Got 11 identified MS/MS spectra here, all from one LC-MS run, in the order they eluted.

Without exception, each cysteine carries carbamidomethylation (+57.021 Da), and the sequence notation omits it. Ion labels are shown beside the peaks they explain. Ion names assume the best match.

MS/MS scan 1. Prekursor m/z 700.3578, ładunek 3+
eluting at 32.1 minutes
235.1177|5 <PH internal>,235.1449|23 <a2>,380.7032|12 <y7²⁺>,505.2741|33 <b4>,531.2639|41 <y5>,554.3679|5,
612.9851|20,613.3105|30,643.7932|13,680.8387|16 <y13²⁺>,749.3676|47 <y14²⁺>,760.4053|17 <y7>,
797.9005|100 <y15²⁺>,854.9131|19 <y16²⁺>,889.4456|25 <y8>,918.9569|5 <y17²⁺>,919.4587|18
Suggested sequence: VYKNPHSGEVVETKGGNQR, 90%

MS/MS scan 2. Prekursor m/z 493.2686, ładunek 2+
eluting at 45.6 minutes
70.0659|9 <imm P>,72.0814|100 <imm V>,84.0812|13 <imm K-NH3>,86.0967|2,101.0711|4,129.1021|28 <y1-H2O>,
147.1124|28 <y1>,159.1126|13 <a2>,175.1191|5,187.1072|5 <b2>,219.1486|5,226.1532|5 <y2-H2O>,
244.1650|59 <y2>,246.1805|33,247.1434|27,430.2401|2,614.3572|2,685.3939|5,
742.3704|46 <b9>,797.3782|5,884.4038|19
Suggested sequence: VSGAGEAAVPK, 90%

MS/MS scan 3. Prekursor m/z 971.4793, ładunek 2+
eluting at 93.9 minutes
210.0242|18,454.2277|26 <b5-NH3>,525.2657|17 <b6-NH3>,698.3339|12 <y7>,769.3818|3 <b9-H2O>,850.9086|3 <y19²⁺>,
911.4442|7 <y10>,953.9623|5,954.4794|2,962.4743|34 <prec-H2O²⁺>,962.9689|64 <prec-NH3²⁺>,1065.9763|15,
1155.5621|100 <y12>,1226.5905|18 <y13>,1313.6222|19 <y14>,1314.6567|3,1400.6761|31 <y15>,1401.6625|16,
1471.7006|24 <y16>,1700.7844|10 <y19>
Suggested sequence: QLTGAASSAPFGGVGASGNHR, 90%

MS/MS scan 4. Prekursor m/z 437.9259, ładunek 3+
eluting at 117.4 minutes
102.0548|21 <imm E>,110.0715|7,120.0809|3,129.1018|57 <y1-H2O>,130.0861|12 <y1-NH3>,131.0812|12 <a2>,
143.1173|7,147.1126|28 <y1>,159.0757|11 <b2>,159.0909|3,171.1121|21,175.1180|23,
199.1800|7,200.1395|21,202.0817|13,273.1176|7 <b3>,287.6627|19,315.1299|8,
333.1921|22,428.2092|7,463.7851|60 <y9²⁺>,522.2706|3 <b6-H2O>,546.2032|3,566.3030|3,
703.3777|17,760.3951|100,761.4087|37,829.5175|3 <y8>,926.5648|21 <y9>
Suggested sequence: ASNLPGIEAALKK, 90%

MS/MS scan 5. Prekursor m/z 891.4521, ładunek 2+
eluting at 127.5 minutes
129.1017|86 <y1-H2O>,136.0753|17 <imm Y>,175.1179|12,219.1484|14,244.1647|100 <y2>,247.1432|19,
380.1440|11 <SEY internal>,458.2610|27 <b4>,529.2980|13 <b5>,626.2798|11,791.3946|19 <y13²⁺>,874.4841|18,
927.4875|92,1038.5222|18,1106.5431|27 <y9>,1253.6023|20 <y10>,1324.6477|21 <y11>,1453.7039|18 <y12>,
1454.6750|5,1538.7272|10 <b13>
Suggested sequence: SLKEAFSEYQQQVPK, 90%

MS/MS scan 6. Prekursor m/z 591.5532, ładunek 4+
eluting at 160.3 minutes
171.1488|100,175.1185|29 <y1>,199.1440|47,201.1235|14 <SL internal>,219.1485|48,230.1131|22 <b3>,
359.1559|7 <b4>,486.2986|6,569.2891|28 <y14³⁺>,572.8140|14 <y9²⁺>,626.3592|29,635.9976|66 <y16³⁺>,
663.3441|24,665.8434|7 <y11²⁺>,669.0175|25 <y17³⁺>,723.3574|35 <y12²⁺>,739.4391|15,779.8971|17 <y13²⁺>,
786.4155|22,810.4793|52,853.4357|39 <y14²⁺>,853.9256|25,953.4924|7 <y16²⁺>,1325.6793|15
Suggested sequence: TGAEVSLFIDADERQIEASRR, 90%

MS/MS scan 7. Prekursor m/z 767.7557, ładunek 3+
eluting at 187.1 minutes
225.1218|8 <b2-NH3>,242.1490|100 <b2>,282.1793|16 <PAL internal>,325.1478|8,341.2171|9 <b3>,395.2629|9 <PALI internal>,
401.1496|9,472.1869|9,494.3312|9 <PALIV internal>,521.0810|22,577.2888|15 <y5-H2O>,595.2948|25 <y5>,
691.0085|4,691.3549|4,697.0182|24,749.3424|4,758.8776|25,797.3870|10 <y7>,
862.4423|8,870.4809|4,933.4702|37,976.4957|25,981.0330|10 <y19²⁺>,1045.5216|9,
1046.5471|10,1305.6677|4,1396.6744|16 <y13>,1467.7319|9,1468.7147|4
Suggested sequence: IQVPALIVAGTQDVVTTPEHGR, 90%

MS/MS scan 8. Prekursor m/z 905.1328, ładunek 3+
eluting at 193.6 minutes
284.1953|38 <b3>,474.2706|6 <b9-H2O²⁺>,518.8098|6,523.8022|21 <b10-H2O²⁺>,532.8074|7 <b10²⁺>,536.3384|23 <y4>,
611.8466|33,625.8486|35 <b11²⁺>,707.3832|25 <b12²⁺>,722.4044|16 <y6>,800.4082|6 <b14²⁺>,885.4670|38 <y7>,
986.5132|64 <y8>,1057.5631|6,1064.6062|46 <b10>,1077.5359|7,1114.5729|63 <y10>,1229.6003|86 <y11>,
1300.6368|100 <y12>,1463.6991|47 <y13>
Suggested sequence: LGIVKEHTSVWYADGATYADYLLK, 90%

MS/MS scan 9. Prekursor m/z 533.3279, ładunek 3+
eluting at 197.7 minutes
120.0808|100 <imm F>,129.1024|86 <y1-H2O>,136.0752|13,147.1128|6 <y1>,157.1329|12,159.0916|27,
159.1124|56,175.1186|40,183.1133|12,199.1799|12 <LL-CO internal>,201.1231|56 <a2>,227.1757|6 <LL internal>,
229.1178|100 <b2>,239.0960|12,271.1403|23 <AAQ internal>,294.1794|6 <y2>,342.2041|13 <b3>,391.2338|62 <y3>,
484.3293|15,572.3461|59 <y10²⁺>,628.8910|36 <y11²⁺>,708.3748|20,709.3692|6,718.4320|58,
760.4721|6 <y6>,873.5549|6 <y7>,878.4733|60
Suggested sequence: LDLLAAQLLQKPFK, 99%

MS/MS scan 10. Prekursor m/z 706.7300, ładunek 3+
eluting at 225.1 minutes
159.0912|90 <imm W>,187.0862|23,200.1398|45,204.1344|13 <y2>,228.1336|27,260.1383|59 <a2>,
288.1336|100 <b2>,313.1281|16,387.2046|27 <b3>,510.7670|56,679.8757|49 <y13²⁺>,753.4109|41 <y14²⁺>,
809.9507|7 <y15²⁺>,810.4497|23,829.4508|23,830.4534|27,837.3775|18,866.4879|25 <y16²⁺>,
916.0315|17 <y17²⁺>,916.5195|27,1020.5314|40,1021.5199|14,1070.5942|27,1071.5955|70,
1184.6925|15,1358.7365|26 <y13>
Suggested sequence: TWVLIFPEGTRVPFGTIGK, 90%

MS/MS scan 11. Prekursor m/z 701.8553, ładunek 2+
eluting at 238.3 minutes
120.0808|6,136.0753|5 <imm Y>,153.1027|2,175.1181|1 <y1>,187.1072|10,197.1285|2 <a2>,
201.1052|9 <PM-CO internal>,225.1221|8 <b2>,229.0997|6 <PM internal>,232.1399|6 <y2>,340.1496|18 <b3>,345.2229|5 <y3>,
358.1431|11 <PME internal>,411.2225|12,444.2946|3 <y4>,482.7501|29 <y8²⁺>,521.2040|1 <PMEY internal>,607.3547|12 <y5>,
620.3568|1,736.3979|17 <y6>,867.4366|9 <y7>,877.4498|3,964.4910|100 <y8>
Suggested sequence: (-17.03)-QLDVPMEYVLGR, 99%

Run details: Source organism: Pseudomonas putida KT2440. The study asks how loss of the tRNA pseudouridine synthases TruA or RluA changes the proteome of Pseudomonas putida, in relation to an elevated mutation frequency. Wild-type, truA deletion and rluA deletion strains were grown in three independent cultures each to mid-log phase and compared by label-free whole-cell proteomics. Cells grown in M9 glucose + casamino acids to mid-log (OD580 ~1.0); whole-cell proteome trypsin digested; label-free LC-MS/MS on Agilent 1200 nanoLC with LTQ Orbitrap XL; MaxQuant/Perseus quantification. The proteins had been digested by trypsin. Source instrument: LTQ Orbitrap XL.